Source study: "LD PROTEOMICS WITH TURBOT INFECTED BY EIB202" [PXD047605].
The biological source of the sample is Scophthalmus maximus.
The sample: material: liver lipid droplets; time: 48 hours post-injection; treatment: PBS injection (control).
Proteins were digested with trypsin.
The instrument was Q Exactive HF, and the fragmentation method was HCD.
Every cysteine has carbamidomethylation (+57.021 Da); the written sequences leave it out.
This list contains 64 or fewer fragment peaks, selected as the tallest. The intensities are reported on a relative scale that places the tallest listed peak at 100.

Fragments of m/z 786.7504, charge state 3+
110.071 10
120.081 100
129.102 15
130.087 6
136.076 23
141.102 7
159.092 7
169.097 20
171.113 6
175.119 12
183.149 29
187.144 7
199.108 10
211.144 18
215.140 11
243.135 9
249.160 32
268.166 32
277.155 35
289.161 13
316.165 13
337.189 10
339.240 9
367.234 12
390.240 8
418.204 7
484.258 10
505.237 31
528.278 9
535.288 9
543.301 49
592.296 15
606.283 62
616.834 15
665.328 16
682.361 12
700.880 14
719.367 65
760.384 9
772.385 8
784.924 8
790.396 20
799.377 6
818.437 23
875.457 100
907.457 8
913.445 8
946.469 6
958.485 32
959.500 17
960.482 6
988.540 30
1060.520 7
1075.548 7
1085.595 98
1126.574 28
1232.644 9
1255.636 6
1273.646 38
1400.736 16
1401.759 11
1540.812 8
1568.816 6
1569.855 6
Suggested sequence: YILSDPTPAPAFPLGVLTSENR
Confidence: 0.99
PTMs: none
Chemical formula: C108H168N26O33
Calculated monoisotopic mass: 2357.2267 Da
Intensity explained: 84%
Bonds covered: 16 of 21
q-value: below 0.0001
Precursor neutral mass: 2357.229 Da
Interpreted peaks: 120.081 Imm-F, 136.076 Imm-Y, 141.102 PA-CO internal, 169.097 PA internal, 171.113 LG internal, 175.119 y1, 183.149 PL-CO internal, 187.144 LT-CO internal, 199.108 PT internal, 211.144 PL internal, 215.140 LT internal, 249.160 a2, 268.166 PLG internal, 277.155 b2, 289.161 y2, 316.165 PAF internal, 337.189 PAPA internal, 367.234 PLGV internal, 390.240 b3, 418.204 y3, 484.258 PAPAF internal, 505.237 y4, 535.288 PTPAPA internal, 543.301 y10(2+), 592.296 b5, 606.283 y5, 616.834 y11(2+), 700.880 y13(2+), 719.367 y6, 772.385 b7-H2O, 784.924 y15(2+), 790.396 b7, 818.437 y7, 875.457 y8, 958.485 b9, 988.540 y9, 1085.595 y10, 1126.574 b11, 1255.636 b12-H2O, 1273.646 b12, 1540.812 b15